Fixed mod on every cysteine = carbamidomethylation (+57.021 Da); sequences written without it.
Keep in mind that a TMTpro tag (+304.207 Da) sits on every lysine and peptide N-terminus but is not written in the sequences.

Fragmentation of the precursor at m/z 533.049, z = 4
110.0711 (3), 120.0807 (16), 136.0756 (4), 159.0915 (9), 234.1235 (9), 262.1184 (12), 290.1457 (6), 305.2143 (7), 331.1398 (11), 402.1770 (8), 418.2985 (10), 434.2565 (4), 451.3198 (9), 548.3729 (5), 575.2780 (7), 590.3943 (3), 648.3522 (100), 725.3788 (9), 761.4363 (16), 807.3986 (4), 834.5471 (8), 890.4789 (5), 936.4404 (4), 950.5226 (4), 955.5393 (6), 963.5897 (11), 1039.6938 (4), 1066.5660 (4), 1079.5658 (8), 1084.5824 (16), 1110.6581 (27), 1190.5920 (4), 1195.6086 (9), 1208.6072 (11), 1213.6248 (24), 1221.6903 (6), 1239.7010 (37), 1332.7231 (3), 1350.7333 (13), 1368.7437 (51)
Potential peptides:
* LDDIEEFENIRK	0.99
Modifications: only the fixed ones | Monoisotopic mass: 2128.1661 Da | Share of listed intensity explained: 63% | Cleavages seen: 8 of 11 | Protein: Anaphase-promoting complex subunit CDC26 (Cdc26, Q6YDN7) | Position in protein: 13-24 | Taxon: Rattus norvegicus | Order taken from the database: N9-R11
Marked peaks: {"immonium F": 120.0807, "intact tag": 305.2143, "b1+": 418.2985, "y1+": 451.3198, "y2-NH3+": 590.3943, "b3+": 648.3522, "b4+": 761.4363, "y4+": 834.5471, "b5+": 890.4789, "y5+": 963.5897, "y6+": 1110.6581, "y7-H2O+": 1221.6903, "y7+": 1239.7010, "y8-H2O+": 1350.7333, "y8+": 1368.7437}

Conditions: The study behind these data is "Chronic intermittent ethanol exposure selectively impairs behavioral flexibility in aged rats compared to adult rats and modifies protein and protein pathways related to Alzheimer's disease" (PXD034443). Sample organism: Rattus norvegicus. The sample: material: hippocampus; time: young adult (8 weeks old at start); tmt mix: ethanol gavage and water gavage rats; fraction: 19. The peptides come from proteins digested with trypsin. Acquisition instrument: Q Exactive HF.